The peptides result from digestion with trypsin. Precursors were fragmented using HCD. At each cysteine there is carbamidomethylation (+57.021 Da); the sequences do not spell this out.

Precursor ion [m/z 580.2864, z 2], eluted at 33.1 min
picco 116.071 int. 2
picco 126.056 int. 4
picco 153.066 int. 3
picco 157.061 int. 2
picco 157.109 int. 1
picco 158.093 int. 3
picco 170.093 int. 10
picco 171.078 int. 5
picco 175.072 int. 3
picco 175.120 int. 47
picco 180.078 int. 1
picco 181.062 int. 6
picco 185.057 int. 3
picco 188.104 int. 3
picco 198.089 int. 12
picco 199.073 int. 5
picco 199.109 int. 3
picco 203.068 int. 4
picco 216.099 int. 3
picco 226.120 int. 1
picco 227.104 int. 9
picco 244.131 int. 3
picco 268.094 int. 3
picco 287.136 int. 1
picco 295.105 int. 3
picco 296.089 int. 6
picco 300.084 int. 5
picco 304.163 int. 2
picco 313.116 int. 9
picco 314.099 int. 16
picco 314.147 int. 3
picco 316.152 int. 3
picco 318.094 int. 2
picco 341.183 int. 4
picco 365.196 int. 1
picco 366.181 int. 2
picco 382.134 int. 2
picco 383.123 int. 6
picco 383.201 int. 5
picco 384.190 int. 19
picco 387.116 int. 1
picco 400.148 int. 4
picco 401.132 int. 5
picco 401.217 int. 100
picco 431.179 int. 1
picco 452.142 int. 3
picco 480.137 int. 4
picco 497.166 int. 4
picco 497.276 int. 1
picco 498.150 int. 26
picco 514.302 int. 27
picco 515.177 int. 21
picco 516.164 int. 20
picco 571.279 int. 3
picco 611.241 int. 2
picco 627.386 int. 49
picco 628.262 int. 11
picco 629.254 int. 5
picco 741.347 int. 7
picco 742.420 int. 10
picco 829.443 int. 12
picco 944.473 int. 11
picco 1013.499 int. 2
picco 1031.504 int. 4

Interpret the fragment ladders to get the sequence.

The 2+ precursor ion, m/z 580.2864, has neutral mass 1158.558 Da.

y ions in order from the C-terminus, measured from water plus a proton (19.018):
y1 175.120: +156.102 = R
y2 304.163: +129.043 = E
y3 401.217: +97.054 = P
y4 514.302: +113.085 = L/I
y5 627.386: +113.084 = L/I
y6 742.420: +115.034 = D
y7 829.443: +87.023 = S
y8 944.473: +115.030 = D
y9 1031.504: +87.031 = S
Going from the last y ion to the whole peptide (MH+): 128.06 = Q

The matching sequence is QSDSDLIPER, which has a calculated mass of 1158.552 Da. The mass differences alone cannot distinguish L from I.

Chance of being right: 0.99
Peak identities:
157.109: y1-H2O
158.093: y1-NH3
175.072: int. SD-CO
175.120: y1
185.057: int. SD-H2O
188.104: a2
198.089: b2-H2O
199.073: b2-NH3
199.109: int. PE-CO
203.068: int. SD
216.099: b2
227.104: int. PE
287.136: y2-NH3
300.084: int. DSD-H2O
304.163: y2
313.116: b3-H2O
314.099: b3-NH3
316.152: int. SDL
318.094: int. DSD
384.190: y3-NH3
400.148: b4-H2O
401.132: b4-NH3
401.217: y3
431.179: int. DSDL
497.276: y4-NH3
514.302: y4
515.177: b5-H2O
516.164: b5-NH3
571.279: precursor-H2O(2+)
627.386: y5
628.262: b6-H2O
741.347: b7-H2O
742.420: y6
829.443: y7
944.473: y8
1013.499: y9-H2O
1031.504: y9